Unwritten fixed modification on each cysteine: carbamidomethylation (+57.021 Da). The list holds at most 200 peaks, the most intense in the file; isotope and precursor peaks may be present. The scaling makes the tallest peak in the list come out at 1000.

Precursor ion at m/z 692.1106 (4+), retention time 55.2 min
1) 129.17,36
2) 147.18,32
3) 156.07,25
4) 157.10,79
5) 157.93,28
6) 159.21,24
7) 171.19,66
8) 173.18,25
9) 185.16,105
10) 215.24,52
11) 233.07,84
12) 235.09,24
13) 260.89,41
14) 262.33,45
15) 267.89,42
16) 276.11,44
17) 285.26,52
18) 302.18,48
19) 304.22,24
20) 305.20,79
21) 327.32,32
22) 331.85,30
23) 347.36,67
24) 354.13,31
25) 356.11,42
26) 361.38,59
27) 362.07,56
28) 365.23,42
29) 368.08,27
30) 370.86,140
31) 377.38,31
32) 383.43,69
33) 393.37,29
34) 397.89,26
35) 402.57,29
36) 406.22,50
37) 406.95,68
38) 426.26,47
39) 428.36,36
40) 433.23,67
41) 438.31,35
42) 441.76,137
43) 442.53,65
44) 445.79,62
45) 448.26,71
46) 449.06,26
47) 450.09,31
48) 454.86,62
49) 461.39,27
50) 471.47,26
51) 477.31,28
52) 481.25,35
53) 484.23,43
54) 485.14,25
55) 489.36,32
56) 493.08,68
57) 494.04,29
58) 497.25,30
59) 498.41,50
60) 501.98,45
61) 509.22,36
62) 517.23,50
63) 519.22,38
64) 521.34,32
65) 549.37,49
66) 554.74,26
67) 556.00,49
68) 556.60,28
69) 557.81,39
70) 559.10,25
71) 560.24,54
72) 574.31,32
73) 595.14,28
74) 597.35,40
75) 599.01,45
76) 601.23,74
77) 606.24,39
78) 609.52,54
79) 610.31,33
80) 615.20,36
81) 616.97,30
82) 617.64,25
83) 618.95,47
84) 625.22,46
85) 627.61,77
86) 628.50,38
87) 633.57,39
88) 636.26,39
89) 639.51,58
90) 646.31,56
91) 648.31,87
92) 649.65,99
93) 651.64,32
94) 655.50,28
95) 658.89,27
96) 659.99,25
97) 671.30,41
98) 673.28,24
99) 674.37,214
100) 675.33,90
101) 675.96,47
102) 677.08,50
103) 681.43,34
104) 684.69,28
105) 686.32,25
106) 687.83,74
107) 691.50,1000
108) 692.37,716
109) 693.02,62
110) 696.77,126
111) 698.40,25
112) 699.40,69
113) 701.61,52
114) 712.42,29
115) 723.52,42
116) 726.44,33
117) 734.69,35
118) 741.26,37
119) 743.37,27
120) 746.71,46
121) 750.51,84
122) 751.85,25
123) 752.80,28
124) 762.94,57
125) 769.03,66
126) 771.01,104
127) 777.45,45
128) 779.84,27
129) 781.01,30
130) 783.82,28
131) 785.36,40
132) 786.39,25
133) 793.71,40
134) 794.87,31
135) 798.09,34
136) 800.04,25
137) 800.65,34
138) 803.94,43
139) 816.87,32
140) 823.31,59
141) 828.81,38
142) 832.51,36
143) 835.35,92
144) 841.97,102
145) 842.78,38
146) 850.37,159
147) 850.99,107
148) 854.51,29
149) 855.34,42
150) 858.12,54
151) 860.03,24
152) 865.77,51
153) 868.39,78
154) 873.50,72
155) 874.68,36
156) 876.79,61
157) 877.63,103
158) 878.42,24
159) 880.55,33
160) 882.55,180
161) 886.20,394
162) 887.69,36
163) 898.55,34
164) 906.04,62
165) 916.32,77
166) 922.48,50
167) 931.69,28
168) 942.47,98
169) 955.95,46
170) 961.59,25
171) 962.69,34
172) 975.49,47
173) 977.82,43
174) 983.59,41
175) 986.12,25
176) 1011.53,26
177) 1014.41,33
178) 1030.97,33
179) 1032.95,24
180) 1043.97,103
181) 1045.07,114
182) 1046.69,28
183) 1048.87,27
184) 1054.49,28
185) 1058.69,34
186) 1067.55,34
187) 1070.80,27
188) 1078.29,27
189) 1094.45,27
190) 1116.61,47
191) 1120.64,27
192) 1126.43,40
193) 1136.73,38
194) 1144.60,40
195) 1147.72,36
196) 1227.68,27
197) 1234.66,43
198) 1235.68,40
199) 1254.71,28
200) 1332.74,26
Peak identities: 147.18 y1+, 285.26 b3+, 370.86 b8++, 441.76 b10++, 674.37 y6+, 675.33 y6+ M+1, 850.37 y16++, 882.55 b10+, 886.20 y17++, 942.47 y18++, 975.49 y9+, 1147.72 y11+, 1234.66 y12+, 1235.68 y12+ M+1
Candidates:
1. GRASPASLAALANTSYSTATISADRGQK (prob. 99%)
PTMs: none
Elemental formula: C115H193N37O42
Calculated mass: 2764.4104 Da
Mass error: +1.1 ppm
Backbone bonds with an ion: 10 of 27
Precursor neutral mass: 2764.413 Da

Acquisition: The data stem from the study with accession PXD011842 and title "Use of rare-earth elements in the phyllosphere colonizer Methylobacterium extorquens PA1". The biological source of the sample is Methylorubrum extorquens PA1. Experimental condition: strain: PA1; material: bacterial cells. The protease here was trypsin. Tandem mass spectra were obtained on Orbitrap Fusion by means of HCD fragmentation. Expect fragment mass errors of up to 0.5 m/z.